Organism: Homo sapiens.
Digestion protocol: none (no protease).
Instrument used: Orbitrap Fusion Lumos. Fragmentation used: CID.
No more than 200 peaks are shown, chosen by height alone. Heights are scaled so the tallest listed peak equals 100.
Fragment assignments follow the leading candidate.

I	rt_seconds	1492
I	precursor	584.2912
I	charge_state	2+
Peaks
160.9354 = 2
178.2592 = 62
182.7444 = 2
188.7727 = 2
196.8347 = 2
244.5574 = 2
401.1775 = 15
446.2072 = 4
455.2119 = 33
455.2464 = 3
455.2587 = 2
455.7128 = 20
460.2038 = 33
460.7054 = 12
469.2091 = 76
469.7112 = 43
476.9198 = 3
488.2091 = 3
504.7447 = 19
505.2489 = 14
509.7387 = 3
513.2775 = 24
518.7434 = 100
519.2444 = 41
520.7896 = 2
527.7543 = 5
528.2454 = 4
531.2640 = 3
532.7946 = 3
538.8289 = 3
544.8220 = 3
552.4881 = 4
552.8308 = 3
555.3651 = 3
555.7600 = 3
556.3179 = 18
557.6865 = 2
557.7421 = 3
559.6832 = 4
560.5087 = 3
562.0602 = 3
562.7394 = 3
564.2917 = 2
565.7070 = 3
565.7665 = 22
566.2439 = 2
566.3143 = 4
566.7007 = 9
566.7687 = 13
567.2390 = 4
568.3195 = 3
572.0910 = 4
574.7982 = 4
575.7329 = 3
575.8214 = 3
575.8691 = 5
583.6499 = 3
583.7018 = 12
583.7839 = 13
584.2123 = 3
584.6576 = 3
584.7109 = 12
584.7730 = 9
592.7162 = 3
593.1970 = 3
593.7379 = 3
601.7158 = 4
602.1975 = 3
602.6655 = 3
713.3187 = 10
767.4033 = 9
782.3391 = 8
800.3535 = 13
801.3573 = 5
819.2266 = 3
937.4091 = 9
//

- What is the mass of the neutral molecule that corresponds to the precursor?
  (m/z − 1.00728) × 2 = 1166.568 Da.

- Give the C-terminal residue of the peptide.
  It is leucine or isoleucine (L/I).

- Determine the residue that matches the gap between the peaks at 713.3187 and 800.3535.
  Subtraction gives 87.0348, which matches the residue mass of serine (S) (87.0320).

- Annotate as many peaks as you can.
  * 455.2587 = y4
* 767.4033 = y7 +SPQ
* 401.1775 = b3 +RED
* 488.2091 = b4 +S
* 713.3187 = b6 +PQ
* 800.3535 = b7 +S
* 937.4091 = b8 +H
* 469.2091 = b8++
* 518.7434 = b9++ +V
* 782.3391 = b7-H2O
* 460.2038 = b8-H2O++
* 509.7387 = b9-H2O++
* 460.7054 = b8-H2O++ iso1
* 469.7112 = b8++ iso1
* 519.2444 = b9++ iso1
* 801.3573 = b7 iso1

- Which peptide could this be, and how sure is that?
  REDSPQSHVL (99%)

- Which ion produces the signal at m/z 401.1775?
  The signal at m/z 401.1775 is annotated b3: the first 3 residues (RED), charge 1+.